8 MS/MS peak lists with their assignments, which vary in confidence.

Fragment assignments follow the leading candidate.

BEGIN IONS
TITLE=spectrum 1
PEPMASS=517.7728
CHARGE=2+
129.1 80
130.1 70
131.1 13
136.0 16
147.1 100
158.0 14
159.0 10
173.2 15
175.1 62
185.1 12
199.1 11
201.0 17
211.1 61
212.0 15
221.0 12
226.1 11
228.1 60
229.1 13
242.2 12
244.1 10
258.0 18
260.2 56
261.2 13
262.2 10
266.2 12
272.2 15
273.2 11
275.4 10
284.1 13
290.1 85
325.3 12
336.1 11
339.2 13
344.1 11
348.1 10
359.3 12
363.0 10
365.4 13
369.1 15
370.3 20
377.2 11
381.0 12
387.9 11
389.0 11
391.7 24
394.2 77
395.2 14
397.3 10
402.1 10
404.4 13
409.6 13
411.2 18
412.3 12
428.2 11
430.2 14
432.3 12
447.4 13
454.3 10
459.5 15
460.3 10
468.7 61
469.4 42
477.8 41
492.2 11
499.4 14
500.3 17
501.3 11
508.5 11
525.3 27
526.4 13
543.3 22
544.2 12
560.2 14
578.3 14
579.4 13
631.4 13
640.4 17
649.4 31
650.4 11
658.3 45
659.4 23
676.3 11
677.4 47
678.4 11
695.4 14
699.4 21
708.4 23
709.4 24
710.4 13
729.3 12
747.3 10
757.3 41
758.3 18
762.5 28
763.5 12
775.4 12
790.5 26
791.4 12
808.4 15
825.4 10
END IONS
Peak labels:
147.1  y1 +K
260.2  y2 +I
359.3  y3 +V
543.3  y5 +PS
228.1  b2 +AR
325.3  b3 +P
492.2  b4 +S(ph)
676.3  b6 +PS
775.4  b7 +V
129.1  y1-H2O
242.2  y2-H2O
709.4  y7-H3PO4
211.1  b2-NH3
394.2  b4-H3PO4
578.3  b6-H3PO4
658.3  b6-H2O
290.1  b6-H3PO4 2+
677.4  b7-H3PO4
757.3  b7-H2O
790.5  b8-H3PO4
468.7  parent-H3PO4 2+
395.2  b4-H3PO4 M+1
659.4  b6-H2O M+1
678.4  b7-H3PO4 M+1
791.4  b8-H3PO4 M+1
Possible identities:
1. ARPS(ph)PSVIK (confidence 0.98)
Bonds covered: 6 of 8

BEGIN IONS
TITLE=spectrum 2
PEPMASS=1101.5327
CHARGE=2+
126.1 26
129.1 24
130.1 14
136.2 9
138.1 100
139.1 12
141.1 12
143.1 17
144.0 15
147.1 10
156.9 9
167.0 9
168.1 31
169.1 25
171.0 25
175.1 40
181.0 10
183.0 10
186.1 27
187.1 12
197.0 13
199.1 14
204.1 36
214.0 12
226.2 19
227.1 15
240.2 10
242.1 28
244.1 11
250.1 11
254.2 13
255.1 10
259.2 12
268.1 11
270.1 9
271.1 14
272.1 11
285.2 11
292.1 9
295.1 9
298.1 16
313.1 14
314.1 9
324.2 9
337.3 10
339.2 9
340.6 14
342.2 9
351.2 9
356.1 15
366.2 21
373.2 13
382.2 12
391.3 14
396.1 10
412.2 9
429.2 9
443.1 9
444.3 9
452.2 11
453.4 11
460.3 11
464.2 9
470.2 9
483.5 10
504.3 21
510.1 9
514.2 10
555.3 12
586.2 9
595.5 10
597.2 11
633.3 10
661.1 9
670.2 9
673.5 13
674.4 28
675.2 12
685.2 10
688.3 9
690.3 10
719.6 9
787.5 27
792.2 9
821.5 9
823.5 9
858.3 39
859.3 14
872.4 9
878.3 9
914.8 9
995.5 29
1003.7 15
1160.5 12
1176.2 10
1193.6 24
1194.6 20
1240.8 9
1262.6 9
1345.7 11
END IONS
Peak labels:
175.1  y1 +R
391.3  y3 +TD
504.3  y4 +L
674.4  y6 +GI
787.5  y7 +L
858.3  y8 +A
995.5  y9 +H
1193.6  y11 +PT
171.0  b2 +AV
242.1  b3 +A
313.1  b4 +A
555.3  b8
373.2  y3-H2O
1262.6  y12-H3PO4
295.1  b4-H2O
366.2  b5-H2O
143.1  a2
285.2  a4
675.2  y6 M+1
859.3  y8 M+1
1194.6  y11 M+1
Possible identities:
1. AVAAAGGGEGTS(ph)PTHALGILTDR (confidence 0.90)
2. AVAAAGGGEGT(ph)SPTHALGILTDR (confidence 0.05)
Bonds covered: 12 of 22

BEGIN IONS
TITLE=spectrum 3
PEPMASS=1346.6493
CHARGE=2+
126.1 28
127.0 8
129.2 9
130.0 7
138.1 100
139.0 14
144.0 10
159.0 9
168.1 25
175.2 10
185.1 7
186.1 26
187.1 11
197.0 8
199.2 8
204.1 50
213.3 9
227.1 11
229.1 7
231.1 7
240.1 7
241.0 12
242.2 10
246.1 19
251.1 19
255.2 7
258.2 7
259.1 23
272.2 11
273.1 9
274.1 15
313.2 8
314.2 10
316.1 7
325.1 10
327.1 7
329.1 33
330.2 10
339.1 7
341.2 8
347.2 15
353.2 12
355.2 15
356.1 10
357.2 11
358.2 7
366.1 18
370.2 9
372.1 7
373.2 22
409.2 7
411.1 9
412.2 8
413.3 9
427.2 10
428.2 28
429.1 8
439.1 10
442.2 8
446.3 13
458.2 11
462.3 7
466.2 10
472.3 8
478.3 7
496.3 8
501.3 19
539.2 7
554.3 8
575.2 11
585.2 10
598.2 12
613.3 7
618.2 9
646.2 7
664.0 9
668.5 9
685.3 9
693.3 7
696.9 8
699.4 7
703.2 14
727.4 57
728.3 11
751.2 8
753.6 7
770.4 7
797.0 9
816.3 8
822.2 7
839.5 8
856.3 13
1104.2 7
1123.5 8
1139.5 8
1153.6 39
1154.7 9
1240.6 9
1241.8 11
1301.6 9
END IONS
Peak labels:
175.2  y1 +R
373.2  y3 +PT
501.3  y4 +K
727.4  y6 +PE
856.3  y7 +E
1153.6  y10 +PTV
246.1  b2 +NM
347.2  b3 +T
446.3  b4 +V
575.2  b5 +E
703.2  b6 +Q
816.3  b7 +L
258.2  y2-H2O
259.1  y2-NH3
355.2  y3-H2O
613.3  y5-NH3
229.1  b2-NH3
329.1  b3-H2O
428.2  b4-H2O
685.3  b6-H2O
728.3  y6 M+1
1154.7  y10 M+1
Possible identities:
1. NMTVEQLLTGSPTS(ph)PTVEPEKPTR (confidence 0.45)
2. NMTVEQLLTGS(ph)PTSPTVEPEKPTR (confidence 0.30)
3. NMTVEQLLTGSPT(ph)SPTVEPEKPTR (confidence 0.15)
4. NMTVEQLLT(ph)GSPTSPTVEPEKPTR (confidence 0.10)

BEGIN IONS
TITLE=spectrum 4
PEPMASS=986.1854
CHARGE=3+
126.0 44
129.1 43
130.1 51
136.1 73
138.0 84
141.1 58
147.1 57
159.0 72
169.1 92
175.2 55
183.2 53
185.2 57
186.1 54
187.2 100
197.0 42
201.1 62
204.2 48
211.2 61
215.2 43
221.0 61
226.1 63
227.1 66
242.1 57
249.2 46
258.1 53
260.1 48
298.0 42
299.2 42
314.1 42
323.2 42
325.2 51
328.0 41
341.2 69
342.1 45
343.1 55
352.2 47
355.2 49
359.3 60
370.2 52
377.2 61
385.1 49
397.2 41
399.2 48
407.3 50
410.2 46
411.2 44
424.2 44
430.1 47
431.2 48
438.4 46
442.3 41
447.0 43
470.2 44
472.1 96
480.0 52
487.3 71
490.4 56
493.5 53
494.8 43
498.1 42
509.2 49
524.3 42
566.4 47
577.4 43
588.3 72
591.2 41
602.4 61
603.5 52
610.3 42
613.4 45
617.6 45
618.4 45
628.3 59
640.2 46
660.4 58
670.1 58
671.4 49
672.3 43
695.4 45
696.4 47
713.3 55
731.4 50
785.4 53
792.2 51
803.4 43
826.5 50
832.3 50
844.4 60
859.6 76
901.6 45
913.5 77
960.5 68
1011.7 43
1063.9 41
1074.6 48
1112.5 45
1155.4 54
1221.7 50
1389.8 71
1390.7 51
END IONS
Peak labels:
147.1  y1 +K
260.1  y2 +I
359.3  y3 +V
487.3  y4 +Q
588.3  y5 +T
859.6  y8 +GTI
960.5  y9 +T
1074.6  y10 +N
1221.7  y11 +F
1389.8  y13 +PA
695.4  y13 2+
249.2  b2 +TF
377.2  b3 +Q
490.4  b4 +L
731.4  b6 +QL
844.4  b7 +L
221.0  a2
1390.7  y13 M+1
Possible identities:
1. TFQLQLLS(ph)PSSSVVPAFNTGTITQVIK (confidence 0.60)
2. TFQLQLLSPSSS(ph)VVPAFNTGTITQVIK (confidence 0.15)
3. TFQLQLLSPSS(ph)SVVPAFNTGTITQVIK (confidence 0.10)
4. TFQLQLLSPS(ph)SSVVPAFNTGTITQVIK (confidence 0.10)

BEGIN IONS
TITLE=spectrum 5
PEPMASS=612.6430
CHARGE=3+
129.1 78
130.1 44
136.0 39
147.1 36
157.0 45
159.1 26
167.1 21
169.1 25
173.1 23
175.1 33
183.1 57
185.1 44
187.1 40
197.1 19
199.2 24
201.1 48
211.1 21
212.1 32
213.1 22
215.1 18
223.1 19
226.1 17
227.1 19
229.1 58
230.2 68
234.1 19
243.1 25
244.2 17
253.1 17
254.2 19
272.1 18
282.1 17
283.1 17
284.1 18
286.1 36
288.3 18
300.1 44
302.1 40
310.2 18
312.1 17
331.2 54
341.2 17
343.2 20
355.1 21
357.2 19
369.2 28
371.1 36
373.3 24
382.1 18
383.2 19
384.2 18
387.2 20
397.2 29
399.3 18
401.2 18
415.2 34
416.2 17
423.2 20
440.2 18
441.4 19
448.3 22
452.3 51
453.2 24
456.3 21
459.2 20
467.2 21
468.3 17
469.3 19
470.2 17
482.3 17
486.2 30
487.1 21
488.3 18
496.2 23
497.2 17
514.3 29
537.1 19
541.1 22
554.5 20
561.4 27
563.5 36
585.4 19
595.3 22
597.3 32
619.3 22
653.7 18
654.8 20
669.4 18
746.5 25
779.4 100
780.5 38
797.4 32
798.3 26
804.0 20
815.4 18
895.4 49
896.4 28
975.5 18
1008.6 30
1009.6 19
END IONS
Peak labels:
147.1  y1 +K
234.1  y2 +S
331.2  y3 +P
798.3  y7
895.4  y8 +P
448.3  y8 2+
619.3  y11 2+ +ITK
654.8  y12 2+ +A
229.1  b2 +LD
286.1  b3 +G
415.2  b4 +E
129.1  y1-H2O
397.2  b4-H2O
201.1  a2
387.2  a4
896.4  y8 M+1
Possible identities:
1. LDGELAITKPNVSS(ph)PSK (confidence 0.80)
2. LDGELAITKPNVS(ph)SPSK (confidence 0.15)

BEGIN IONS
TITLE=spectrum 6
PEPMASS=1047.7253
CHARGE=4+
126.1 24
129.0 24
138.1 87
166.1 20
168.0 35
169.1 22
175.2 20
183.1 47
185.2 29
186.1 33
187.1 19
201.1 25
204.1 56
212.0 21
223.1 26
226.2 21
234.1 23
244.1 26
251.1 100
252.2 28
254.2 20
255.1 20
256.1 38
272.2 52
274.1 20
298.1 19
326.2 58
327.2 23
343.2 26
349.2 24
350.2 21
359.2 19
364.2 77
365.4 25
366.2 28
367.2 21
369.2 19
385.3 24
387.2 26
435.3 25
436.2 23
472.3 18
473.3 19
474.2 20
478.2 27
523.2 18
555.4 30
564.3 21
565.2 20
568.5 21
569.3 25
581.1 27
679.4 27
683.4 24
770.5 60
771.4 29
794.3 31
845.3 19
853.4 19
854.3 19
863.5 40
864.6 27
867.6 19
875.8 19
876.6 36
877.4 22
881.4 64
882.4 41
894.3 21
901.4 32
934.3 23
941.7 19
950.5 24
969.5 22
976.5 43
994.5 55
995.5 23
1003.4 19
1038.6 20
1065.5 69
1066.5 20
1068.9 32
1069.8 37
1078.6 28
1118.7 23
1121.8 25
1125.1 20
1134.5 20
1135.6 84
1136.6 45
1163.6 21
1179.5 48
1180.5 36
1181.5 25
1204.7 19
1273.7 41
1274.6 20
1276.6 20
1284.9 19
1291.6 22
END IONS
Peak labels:
175.2  y1 +R
272.2  y2 +P
385.3  y3 +L
555.4  y5 +GL
683.4  y6 +Q
770.5  y7 +S
901.4  y8 +M
1038.6  y9 +H
1135.6  y10 +P
568.5  y10 2+
1078.6  y19 2+
251.1  b2 +LH
126.1  b2 2+
364.2  b3 +I
183.1  b3 2+
435.3  b4 +A
564.3  b5 +E
679.4  b6 +D
794.3  b7 +D
881.4  b8 +S
994.5  b9 +L
1065.5  b10 +A
1179.5  b11 +N
1276.6  b12 +P
254.2  y2-H2O
255.1  y2-NH3
1204.7  y11-H3PO4
976.5  b9-H2O
771.4  y7 M+1
882.4  b8 M+1
995.5  b9 M+1
1066.5  b10 M+1
1136.6  y10 M+1
1180.5  b11 M+1
Possible identities:
1. LHIAEDDSLANPLDQDTSPASMPNHESS(ph)PHMSQGLLPR (confidence 0.55)
2. LHIAEDDSLANPLDQDTS(ph)PASMPNHESSPHMSQGLLPR (confidence 0.25)
3. LHIAEDDSLANPLDQDTSPASMPNHES(ph)SPHMSQGLLPR (confidence 0.10)
4. LHIAEDDSLANPLDQDTSPAS(ph)MPNHESSPHMSQGLLPR (confidence 0.05)

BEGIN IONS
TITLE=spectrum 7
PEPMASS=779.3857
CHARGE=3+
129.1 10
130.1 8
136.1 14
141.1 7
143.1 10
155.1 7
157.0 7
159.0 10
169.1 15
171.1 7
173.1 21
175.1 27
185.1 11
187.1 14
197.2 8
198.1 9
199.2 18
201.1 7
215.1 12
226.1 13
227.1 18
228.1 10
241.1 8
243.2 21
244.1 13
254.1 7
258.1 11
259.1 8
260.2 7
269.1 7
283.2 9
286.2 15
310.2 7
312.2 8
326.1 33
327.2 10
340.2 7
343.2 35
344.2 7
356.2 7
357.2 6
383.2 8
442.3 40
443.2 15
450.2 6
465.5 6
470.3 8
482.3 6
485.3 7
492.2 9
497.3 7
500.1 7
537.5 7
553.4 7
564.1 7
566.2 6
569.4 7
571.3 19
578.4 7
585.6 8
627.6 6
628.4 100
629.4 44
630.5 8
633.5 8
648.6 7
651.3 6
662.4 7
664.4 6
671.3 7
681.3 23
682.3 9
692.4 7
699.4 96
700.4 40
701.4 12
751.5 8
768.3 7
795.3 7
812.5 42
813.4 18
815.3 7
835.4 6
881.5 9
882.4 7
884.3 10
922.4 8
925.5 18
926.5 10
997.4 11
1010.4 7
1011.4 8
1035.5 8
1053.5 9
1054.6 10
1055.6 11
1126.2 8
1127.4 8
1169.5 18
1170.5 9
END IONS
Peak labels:
175.1  y1 +R
343.2  y3 +PA
442.3  y4 +V
571.3  y5 +E
628.4  y6 +G
699.4  y7 +A
812.5  y8 +L
925.5  y9 +L
1054.6  y10 +E
173.1  b2 +TA
286.2  b3 +L
383.2  b4 +P
651.3  b6 +T(ph)S
795.3  b8 +GS
1169.5  b12
997.4  b20 2+
157.0  y1-H2O
155.1  b2-H2O
258.1  a3
326.1  b6 2+ or y3-NH3
443.2  y4 M+1
629.4  y6 M+1
700.4  y7 M+1
813.4  y8 M+1
926.5  y9 M+1
1170.5  b12 M+1
Possible identities:
1. TALPT(ph)SGSSTGELELLAGEVPAR (confidence 0.25)
2. TALPTSGSS(ph)TGELELLAGEVPAR (confidence 0.25)
3. TALPTSGS(ph)STGELELLAGEVPAR (confidence 0.20)
4. TALPTS(ph)GSSTGELELLAGEVPAR (confidence 0.20)

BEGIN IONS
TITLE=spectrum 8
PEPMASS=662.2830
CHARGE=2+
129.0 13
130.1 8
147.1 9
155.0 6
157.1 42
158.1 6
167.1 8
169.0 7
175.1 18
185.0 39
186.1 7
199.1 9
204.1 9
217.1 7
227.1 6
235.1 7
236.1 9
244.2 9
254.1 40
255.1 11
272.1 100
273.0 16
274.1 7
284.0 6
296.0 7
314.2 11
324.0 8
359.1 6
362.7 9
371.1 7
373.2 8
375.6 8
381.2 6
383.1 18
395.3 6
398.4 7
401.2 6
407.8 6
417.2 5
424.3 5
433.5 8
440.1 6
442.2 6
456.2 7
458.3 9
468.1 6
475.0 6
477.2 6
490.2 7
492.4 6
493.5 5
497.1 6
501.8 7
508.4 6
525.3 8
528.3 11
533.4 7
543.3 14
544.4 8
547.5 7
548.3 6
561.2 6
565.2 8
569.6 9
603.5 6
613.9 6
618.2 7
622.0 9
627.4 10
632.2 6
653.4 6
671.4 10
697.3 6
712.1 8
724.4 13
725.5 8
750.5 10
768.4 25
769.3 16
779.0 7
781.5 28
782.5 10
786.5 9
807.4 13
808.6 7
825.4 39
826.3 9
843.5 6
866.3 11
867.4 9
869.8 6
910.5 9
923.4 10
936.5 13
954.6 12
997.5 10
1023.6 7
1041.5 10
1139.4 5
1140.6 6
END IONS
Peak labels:
175.1  y1 +R
769.3  y7
866.3  y8 +P
923.4  y9 +G
1139.4  y11 +SE
185.0  b2 +SP
401.2  b4 +SE
458.3  b5 +G
442.2  y4-H3PO4
543.3  y5-H3PO4
671.4  y7-H3PO4
768.4  y8-H3PO4
825.4  y9-H3PO4
1041.5  y11-H3PO4
167.1  b2-H2O
383.1  b4-H2O
440.1  b5-H2O
157.1  a2
244.2  a3
373.2  a4
254.1  b3-H2O or y2-H2O
272.1  y2 or b3
826.3  y9-H3PO4 M+1
Possible identities:
1. SPSEGPGATTS(ph)PR (confidence 0.75)
2. SPSEGPGATT(ph)SPR (confidence 0.15)
3. SPSEGPGAT(ph)TSPR (confidence 0.05)

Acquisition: In terms of species, the sample is from Mus musculus. The measurements were made on Orbitrap Fusion Lumos. Fragment m/z values are accurate only to about 0.5.